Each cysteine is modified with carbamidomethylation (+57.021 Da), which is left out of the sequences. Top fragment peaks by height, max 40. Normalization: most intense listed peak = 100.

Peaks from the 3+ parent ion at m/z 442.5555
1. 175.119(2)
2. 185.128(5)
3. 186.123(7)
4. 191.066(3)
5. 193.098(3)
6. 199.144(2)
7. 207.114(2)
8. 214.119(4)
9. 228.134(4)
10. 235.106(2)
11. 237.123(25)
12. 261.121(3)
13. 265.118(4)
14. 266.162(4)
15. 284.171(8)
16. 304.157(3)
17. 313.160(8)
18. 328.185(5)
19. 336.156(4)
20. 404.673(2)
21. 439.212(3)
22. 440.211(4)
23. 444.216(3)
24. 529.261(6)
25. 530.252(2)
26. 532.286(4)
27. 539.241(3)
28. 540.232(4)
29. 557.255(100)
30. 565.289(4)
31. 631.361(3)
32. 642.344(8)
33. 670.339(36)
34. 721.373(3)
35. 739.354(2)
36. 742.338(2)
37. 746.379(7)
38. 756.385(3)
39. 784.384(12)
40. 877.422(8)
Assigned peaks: 284.171 y2+ | 532.286 y4+ | 631.361 y5+ | 746.379 y6+ | 877.422 y7+ | 439.212 y7++ | 265.118 b2+ | 336.156 b3+ | 266.162 y2-H2O+ | 237.123 a2+
Top hit: TYAIMDVTFHK - 99%
Modified residues: none
Precursor error: -2.9 ppm
Share of listed intensity explained: 22%
Cleavages seen: 7 of 10
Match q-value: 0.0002
From protein: Lipocalin/cytosolic fatty-acid binding domain-containing protein (M3YIF5)
Location: 125-135
Precursor neutral mass: 1324.645 Da
Order not shown by the fragments: T1-Y2, T8-F9, H10-K11

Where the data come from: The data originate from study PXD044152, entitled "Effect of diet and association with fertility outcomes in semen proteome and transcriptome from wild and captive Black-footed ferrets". The sample was obtained from Mustela nigripes. The protease here was trypsin.